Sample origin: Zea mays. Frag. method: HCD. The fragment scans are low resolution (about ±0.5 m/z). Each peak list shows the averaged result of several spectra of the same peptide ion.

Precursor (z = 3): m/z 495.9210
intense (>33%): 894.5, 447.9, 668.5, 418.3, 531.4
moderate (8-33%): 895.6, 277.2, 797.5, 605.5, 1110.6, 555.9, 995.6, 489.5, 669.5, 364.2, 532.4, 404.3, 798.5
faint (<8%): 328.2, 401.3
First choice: YLVDTPEHIWGR
Confidence in the match: very high, 99%
Mods: none | Elemental formula: C69H100N18O19 | Backbone bonds with an ion: 8 of 11 | Order taken from the database: Y1-L2, W10-R12
Ion assignments:
* 894.5 = y7
* 447.9 = y7++
* 668.5 = y5
* 418.3 = y3
* 531.4 = y4
* 895.6 = y7 isotope
* 277.2 = b2
* 797.5 = y6
* 605.5 = y10++
* 1110.6 = y9
* 555.9 = y9++
* 995.6 = y8
* 489.5 = y8-H2O++
* 669.5 = y5 isotope
* 532.4 = y4 isotope
* 404.3 = y10+++
* 798.5 = y6 isotope